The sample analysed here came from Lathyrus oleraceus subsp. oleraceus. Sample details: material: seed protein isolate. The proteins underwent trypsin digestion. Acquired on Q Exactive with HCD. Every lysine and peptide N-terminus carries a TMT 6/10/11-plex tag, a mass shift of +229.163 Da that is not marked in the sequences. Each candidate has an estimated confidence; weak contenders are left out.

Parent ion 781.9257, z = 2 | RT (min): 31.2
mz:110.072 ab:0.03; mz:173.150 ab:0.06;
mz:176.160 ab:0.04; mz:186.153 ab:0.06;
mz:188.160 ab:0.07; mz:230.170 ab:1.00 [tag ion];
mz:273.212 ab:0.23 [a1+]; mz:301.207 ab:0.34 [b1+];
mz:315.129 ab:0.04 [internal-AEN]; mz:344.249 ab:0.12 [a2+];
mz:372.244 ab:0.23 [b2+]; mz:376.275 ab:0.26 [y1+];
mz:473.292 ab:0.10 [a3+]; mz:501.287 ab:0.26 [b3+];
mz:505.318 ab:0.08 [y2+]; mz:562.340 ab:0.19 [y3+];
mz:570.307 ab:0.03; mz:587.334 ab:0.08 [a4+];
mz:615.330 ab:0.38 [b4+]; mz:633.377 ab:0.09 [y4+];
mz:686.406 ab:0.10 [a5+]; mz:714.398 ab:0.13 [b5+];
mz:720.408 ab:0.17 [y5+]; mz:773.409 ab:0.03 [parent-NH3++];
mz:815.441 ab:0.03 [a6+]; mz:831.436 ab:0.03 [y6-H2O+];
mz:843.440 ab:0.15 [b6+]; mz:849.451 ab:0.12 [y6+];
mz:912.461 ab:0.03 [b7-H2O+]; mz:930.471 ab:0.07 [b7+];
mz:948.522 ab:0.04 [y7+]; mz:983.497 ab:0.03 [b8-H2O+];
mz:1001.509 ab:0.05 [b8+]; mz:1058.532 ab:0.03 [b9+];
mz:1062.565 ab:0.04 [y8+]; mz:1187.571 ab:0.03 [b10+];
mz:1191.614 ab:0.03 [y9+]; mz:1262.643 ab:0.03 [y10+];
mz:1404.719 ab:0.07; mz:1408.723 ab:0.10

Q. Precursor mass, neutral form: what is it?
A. The expression (m/z − 1.00728) × 2 evaluates to 1561.837 Da.

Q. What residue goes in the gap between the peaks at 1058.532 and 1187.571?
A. Subtraction gives 129.039, which matches the residue mass of glutamate (E) (129.043).

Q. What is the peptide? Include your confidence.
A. AAENVESAGEK (almost certain, 99%)

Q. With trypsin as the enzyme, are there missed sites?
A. No.